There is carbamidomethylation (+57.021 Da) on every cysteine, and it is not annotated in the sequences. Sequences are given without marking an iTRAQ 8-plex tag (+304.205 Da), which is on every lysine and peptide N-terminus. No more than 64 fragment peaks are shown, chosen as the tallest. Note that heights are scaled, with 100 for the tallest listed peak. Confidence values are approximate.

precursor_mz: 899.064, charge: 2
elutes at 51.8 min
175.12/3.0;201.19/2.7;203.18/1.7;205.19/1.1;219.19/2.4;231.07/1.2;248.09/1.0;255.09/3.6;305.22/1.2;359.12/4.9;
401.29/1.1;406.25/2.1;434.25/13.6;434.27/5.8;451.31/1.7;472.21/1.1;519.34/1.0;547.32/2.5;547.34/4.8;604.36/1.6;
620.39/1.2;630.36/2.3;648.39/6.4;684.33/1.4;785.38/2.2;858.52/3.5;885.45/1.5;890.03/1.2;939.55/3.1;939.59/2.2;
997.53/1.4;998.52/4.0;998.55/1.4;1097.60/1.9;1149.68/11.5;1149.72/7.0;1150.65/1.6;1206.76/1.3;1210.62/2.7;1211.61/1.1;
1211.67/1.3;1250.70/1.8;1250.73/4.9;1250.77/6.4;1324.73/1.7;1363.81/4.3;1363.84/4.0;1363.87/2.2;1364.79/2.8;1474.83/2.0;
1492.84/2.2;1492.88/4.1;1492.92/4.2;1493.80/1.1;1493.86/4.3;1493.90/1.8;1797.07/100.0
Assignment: EITPLPVVNELLR, secure
Modified residues: only the fixed ones
Elemental formula: C75[13C]7H141N20[15N]O23
Monoisotopic mass: 1796.0714 Da
Share of listed intensity explained: 62%
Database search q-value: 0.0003
Residues the ladder does not order: P4-L5, P6-E10
Ion assignments: 175.12 -> y1+; 401.29 -> y3+; 939.55 -> y8+; 1149.68 -> y10+; 1250.73 -> y11+; 1363.84 -> y12+; 434.25 -> b1+; 547.34 -> b2+; 648.39 -> b3+; 858.52 -> b5+; 1492.84 -> b11-NH3+; 406.25 -> a1+; 519.34 -> a2+; 620.39 -> a3+; 890.03 -> p-H2O++; 1797.07 -> p+

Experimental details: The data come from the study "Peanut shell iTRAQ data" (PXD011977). Organism(s): Arachis hypogaea. The sample: run type: fraction series; material: shell; extract: high-pH reversed-phase peptide fraction; itraq channels: mixed treatment conditions. Protease for the digest: trypsin. The spectra were recorded on TripleTOF 5600.